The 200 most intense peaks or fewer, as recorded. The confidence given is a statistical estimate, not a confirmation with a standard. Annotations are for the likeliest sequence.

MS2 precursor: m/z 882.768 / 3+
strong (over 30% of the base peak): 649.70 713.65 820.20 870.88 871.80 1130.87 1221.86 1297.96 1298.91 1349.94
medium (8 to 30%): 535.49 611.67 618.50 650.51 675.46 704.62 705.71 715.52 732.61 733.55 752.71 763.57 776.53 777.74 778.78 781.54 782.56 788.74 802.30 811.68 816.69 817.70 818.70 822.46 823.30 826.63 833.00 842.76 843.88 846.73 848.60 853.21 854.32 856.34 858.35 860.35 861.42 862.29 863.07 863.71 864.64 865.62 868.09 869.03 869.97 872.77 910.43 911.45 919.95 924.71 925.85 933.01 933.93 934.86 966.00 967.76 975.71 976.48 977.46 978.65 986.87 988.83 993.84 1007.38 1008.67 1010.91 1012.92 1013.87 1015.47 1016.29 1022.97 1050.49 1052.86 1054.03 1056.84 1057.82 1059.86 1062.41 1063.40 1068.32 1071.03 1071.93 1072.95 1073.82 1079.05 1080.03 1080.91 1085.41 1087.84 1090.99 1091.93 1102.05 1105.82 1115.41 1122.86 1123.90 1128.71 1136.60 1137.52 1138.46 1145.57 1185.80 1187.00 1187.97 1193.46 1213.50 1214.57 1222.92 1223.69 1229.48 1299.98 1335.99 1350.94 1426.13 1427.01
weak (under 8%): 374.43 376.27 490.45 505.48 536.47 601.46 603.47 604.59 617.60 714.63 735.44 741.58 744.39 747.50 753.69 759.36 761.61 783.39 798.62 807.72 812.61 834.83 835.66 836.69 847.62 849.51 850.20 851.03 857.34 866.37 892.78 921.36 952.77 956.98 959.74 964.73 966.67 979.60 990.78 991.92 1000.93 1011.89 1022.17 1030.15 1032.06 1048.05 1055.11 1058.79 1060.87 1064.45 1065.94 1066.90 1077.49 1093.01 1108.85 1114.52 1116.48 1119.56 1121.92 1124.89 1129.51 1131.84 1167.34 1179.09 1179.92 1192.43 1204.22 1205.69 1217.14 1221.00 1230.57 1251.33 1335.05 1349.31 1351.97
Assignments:
535.49 y(4)+
777.74 y(6)+
924.71 y(7)+
1071.93 y(8)+
1297.96 y(10)+
649.70 y(10)++
713.65 y(11)++
820.20 y(13)++
933.93 y(15)++
1015.47 y(16)++
1080.03 y(17)++
376.27 b(3)+
618.50 b(5)+
781.54 b(6)+
1008.67 b(8)+
1122.86 b(9)+
1221.86 b(10)+
611.67 b(10)++
1349.94 b(11)+
788.74 b(13)++
862.29 b(14)++
1056.84 b(17)++
536.47 y(4)+ iso1
925.85 y(7)+ iso1
1123.90 b(9)+ iso1
1222.92 b(10)+ iso1
1298.91 y(10)+ iso1
1350.94 b(11)+ iso1
Peptide: DM(ox)LLEYVQNVQPEFM(ox)ELFIQK 99%
Elemental formula: C120H184N26O37S2; Theoretical neutral mass: 2645.2757 Da; Cleavages seen: 12 of 20; Protein match: GIY-YIG domain-containing protein (SELMODRAFT_442874, D8RWT9)

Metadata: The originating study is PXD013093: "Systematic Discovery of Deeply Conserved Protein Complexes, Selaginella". Sample: Selaginella moellendorffii. Experimental condition: run type: fraction series; material: green tissue; extract: native protein extract, size exclusion chromatography; fraction: SEC fraction 23. Digestion protease: trypsin. Spectra from Orbitrap Fusion Lumos. MS2 resolution: low (0.5 m/z tolerance).